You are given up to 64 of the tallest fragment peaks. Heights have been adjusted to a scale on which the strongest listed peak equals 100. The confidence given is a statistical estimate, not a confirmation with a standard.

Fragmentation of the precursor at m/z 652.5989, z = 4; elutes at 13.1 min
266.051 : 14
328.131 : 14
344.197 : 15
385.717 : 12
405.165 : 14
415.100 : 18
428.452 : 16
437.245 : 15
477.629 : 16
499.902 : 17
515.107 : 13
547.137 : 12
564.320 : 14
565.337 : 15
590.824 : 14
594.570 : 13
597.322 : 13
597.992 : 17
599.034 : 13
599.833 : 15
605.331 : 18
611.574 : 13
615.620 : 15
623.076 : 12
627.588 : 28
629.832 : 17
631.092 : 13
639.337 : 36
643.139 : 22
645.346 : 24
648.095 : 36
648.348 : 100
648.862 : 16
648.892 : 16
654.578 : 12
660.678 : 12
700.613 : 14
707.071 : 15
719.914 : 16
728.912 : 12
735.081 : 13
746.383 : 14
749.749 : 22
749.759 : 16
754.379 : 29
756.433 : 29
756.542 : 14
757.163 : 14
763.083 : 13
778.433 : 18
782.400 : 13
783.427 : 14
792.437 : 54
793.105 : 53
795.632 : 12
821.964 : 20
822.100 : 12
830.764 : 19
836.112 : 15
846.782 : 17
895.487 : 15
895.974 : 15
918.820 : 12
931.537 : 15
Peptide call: TMEEKKAFMGPLKKDRIAKEEGA, probability 90%
Mods: none
Elemental formula: C113H191N31O35S2
Calculated monoisotopic mass: 2606.3560 Da
Cleavages seen: 8 of 22
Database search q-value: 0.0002
Source protein: Large ribosomal subunit protein uL3 (Rpl3, P27659)
Protein positions: 381-403
Organism: Mus musculus
Stretches of unproven order: E3-A7, G10-K13, K14-D15, R16-K19, E20-A23
Annotated peaks: y4 = 405.17 | y8^2 = 437.25 | y16^3 = 597.32 | precursor-H2O^4 = 648.10 | precursor-NH3^4 = 648.35 | b19^3 = 735.08 | b13^2 = 746.38 | y14^2 = 756.43 | y21^3 = 792.44 | y15^2 = 821.96 | y22^3 = 836.11 | y16^2 = 895.49

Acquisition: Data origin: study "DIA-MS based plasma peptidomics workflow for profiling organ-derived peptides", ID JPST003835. The origin of the sample is Mus musculus. Sample details: material: liver; extract: endogenous peptide extract. The analysis was done without digesting the sample with a protease. The instrument was timsTOF HT.